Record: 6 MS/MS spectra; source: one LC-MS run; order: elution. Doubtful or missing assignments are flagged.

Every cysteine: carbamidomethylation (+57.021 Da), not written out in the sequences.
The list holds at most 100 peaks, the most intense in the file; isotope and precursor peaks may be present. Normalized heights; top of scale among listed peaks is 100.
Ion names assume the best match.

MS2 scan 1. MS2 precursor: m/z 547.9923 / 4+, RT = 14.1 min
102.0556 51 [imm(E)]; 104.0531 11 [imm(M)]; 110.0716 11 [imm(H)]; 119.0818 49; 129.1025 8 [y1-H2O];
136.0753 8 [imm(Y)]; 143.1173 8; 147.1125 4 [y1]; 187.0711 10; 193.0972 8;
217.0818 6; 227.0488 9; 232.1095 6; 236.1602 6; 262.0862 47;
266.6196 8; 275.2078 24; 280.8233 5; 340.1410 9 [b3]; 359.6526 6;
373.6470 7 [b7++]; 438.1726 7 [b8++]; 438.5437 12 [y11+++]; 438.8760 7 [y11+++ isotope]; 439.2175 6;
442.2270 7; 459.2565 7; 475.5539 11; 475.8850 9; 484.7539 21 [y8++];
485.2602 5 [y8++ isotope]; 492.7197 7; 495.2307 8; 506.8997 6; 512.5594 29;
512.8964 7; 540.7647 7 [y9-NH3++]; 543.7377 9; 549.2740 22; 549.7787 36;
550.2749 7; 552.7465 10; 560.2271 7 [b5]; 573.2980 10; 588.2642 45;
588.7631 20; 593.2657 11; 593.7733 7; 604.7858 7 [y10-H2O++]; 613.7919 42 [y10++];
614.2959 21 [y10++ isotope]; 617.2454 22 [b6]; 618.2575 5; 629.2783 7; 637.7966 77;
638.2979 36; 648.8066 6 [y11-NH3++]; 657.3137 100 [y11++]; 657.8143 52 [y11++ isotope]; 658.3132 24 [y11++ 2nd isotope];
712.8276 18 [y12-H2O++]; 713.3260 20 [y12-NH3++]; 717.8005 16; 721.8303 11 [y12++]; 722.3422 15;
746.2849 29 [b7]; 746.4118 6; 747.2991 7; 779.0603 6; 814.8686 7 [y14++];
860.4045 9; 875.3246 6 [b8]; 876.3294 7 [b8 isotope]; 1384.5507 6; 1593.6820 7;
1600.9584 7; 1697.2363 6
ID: MAHGYGEESEEERGHERGK isolated at M+1, probability 0.90

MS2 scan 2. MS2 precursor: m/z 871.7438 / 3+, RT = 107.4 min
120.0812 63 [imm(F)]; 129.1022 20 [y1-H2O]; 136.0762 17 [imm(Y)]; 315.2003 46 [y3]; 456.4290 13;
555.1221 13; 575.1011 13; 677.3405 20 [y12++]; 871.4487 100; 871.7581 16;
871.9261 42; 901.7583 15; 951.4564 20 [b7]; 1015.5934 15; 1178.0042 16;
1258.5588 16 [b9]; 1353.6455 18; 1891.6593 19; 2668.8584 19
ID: RPNCYLFFCPNEEACPLKPAK isolated at M+2, probability 0.40; or RPNCYLFFCPN(deam)EEACPLKPAK isolated at M+1, probability 0.20
The 1 Da shift has two readings: isotope or deamidation.

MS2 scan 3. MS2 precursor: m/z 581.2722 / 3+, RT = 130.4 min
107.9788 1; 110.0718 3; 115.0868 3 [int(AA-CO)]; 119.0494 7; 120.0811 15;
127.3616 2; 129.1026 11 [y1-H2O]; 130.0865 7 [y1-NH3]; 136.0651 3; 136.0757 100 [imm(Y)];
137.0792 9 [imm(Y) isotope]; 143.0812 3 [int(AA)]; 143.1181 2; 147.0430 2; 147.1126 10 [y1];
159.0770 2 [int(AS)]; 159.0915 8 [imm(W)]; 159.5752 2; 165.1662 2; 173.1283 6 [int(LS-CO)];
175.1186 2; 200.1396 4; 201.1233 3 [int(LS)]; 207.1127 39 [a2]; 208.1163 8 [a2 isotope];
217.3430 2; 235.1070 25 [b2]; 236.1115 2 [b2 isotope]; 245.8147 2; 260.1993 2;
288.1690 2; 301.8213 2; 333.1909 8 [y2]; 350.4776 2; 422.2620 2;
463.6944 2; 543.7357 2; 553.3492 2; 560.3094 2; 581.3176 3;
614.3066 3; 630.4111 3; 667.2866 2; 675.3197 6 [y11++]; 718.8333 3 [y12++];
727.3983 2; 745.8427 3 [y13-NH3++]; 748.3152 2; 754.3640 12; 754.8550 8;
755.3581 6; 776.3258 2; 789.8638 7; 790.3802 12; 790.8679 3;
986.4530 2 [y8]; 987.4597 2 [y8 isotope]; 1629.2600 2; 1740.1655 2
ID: YAASSYLSLTSDQWK with a sodium ion in place of a proton (+21.982 Da); the site is not settled, probability 0.90

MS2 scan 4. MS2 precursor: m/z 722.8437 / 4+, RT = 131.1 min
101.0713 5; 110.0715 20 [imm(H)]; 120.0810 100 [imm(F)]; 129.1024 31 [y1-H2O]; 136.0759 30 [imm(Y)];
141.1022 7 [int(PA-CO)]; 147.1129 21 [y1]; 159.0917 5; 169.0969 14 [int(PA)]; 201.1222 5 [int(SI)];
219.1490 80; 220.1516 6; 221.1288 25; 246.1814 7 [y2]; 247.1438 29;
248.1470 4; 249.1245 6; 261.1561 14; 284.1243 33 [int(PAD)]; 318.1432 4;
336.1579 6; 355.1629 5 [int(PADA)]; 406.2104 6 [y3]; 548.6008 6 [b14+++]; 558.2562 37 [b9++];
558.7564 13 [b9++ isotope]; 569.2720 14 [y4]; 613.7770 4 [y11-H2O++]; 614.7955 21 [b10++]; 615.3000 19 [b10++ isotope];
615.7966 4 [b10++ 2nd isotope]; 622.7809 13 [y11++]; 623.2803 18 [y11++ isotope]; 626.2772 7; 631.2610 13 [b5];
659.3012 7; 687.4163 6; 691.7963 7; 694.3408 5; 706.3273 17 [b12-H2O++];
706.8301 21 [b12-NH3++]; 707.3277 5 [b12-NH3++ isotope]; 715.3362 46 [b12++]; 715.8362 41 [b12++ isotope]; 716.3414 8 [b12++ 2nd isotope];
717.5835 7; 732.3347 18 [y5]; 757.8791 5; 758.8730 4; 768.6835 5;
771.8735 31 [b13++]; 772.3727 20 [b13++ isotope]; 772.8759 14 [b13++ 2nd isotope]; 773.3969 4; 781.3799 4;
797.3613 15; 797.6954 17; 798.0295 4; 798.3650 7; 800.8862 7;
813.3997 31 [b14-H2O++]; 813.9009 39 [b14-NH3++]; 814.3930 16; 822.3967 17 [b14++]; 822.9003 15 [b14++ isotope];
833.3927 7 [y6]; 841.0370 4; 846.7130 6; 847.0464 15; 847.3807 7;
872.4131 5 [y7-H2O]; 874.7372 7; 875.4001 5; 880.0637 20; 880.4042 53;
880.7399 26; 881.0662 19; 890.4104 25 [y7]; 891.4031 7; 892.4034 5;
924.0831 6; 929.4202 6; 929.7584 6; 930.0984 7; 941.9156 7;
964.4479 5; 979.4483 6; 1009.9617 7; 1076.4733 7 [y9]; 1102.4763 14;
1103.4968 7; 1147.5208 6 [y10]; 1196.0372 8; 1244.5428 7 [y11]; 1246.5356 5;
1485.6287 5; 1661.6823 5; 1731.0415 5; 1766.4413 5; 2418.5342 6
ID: RNNMDFSIHISNITPADAGTYYCVK isolated at M+1, probability 0.99

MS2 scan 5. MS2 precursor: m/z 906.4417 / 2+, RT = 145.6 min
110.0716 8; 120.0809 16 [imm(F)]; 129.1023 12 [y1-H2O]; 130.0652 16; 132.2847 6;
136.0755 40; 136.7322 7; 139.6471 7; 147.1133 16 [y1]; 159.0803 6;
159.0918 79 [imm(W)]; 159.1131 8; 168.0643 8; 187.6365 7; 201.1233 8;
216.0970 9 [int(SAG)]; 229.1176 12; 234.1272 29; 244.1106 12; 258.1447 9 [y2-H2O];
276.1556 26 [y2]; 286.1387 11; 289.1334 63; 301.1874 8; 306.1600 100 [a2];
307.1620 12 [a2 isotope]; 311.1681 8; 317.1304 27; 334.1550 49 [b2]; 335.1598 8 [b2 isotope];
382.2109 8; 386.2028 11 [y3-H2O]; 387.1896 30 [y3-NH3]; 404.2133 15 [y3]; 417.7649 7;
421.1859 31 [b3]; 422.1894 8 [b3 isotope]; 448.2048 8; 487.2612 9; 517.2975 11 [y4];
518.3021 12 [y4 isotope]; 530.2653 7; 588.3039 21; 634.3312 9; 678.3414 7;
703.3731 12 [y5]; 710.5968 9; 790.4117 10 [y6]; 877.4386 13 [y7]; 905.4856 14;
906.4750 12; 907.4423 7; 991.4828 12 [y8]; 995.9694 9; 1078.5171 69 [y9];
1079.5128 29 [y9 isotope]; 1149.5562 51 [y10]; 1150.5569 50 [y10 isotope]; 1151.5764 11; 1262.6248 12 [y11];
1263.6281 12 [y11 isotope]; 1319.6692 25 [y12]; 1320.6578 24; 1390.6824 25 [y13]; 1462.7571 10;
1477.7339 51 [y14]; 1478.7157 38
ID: WFSAGLASNSSWLQEK isolated at M+1, probability 0.99

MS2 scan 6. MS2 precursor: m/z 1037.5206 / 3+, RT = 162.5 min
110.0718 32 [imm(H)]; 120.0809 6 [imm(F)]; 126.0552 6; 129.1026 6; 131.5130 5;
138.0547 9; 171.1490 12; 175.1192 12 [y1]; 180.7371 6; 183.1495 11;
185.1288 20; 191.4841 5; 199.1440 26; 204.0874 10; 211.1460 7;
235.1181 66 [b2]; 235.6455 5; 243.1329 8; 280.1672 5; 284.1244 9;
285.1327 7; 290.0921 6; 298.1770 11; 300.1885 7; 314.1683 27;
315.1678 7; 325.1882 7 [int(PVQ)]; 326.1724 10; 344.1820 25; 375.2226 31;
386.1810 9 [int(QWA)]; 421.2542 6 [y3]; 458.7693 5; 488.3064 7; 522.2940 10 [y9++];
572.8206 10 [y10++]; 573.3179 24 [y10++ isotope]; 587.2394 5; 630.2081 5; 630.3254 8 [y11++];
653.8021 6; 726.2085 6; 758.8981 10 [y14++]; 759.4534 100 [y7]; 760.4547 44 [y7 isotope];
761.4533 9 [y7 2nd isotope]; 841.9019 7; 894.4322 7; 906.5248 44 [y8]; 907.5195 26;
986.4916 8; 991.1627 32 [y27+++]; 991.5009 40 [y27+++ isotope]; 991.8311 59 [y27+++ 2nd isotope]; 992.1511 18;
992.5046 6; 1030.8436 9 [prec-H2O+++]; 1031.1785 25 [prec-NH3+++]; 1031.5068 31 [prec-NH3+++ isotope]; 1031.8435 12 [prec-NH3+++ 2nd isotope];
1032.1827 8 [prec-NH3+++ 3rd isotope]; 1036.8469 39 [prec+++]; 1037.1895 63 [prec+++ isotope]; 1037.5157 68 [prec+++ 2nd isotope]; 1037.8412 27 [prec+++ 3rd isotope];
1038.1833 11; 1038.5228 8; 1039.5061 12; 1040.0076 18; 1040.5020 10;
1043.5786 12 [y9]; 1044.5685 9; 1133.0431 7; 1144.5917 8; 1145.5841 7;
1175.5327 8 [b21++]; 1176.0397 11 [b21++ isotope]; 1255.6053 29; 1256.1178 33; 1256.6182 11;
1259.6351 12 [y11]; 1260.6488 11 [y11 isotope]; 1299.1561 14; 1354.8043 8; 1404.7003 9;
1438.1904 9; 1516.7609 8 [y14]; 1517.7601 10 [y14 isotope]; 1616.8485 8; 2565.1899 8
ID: HPPVQWAFQETGVDSAVDTHFPAGIFVR isolated at M+2, probability 0.90

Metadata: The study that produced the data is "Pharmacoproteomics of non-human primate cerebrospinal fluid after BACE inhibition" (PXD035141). Sampled organism(s): Macaca mulatta. Experimental condition: material: cerebrospinal fluid. Enzyme used for proteolysis: trypsin. These are HCD spectra acquired on Q Exactive.